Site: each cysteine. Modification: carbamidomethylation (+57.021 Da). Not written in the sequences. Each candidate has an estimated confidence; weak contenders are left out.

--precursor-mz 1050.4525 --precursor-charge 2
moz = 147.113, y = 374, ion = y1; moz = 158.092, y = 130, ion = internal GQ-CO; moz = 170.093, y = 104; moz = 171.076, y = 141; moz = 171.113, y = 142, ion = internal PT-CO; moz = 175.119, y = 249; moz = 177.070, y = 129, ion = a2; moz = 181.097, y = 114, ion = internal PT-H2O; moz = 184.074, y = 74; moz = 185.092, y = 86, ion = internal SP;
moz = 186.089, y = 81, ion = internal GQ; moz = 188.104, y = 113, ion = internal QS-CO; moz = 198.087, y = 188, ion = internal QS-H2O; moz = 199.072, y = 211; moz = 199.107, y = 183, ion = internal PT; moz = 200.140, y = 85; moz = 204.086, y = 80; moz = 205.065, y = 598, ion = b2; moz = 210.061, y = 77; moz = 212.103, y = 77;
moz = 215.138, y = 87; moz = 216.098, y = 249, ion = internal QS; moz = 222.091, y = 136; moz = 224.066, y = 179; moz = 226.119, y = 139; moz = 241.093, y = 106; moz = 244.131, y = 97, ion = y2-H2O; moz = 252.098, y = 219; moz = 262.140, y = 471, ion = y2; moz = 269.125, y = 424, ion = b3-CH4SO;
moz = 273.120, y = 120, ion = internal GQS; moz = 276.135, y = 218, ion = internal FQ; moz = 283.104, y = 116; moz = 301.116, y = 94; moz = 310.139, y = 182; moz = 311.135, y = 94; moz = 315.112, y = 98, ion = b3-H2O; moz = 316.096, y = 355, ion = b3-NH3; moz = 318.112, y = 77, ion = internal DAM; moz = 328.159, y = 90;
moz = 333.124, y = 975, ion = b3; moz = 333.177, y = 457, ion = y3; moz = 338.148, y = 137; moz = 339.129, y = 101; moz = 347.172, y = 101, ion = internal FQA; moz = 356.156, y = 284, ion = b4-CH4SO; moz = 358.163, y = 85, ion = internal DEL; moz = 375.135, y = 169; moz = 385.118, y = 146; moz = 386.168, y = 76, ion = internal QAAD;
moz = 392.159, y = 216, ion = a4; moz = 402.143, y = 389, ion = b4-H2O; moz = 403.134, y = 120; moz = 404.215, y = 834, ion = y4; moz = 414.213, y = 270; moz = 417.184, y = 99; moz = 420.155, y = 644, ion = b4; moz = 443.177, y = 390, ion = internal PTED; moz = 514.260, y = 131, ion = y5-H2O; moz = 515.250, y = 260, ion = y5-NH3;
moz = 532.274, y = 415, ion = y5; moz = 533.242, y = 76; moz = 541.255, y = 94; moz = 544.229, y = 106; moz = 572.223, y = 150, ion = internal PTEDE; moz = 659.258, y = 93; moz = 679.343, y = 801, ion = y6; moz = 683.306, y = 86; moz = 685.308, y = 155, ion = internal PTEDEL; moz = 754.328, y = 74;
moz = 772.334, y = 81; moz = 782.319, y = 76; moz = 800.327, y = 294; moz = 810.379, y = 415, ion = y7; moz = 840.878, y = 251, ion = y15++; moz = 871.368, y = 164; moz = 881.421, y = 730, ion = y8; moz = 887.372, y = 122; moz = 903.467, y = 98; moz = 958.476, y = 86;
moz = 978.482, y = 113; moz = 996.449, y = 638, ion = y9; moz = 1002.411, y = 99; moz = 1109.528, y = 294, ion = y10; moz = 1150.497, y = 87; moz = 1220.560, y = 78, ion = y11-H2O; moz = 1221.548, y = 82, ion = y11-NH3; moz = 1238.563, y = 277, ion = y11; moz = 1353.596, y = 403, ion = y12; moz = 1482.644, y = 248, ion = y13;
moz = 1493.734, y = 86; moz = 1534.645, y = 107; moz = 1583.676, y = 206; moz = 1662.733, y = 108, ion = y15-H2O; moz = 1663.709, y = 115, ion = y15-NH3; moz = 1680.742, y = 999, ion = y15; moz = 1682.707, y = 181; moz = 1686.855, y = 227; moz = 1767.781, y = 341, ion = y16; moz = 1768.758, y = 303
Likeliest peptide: M[Oxidation]GQSPTEDELDAMFQAADK, firm
Mods: oxidation on M1
Chemical formula: C86H134N22O35S2
Calculated mass: 2098.8823 Da
Source protein: EF-hand domain-containing protein (cal-5, Q18136)
Protein positions: 50-68
Species: Caenorhabditis elegans
Precursor neutral mass: 2098.890 Da
Stretches of unproven order: M1-G2, P5-T6

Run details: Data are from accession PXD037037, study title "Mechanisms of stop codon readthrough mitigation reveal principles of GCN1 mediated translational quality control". Species listed for the study: Caenorhabditis elegans and Homo sapiens. Protease used: trypsin. Note that the data were acquired on Q Exactive HF with HCD fragmentation.